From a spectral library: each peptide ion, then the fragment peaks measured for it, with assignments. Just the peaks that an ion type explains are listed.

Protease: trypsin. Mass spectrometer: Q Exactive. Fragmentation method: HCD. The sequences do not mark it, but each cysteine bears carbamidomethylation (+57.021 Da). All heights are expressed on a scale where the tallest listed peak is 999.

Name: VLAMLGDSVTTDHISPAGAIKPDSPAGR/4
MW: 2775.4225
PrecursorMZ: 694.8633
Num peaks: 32
200.103 113 internal AGA
201.123 163 internal VT
203.085 227 internal AM
213.159 807 b_2
242.150 92 internal GAI
284.196 641 b_3
316.169 117 internal LAM
339.240 87 internal IKP
414.223 143 y_8^2+
415.237 146 b_4
429.254 85 internal LAML
487.263 358 y_5
662.359 175 y_14^2+
693.026 138 y_21^3+
699.340 999 y_7
718.900 115 y_15^2+
750.377 658 y_23^3+
787.427 195 y_16^2+
788.075 510 y_24^3+
827.433 255 y_8
831.750 280 y_25^3+
855.431 458 y_26^3+
895.464 129 y_18^2+
945.987 339 y_19^2+
995.515 101 y_20^2+
1039.036 89 y_21^2+
1039.547 173 b_21^2+
1096.550 91 y_22^2+
1125.058 219 y_23^2+
1181.604 139 y_24^2+
1236.663 113 y_13
1323.714 85 y_14
Estimated confidence: very strong, 99%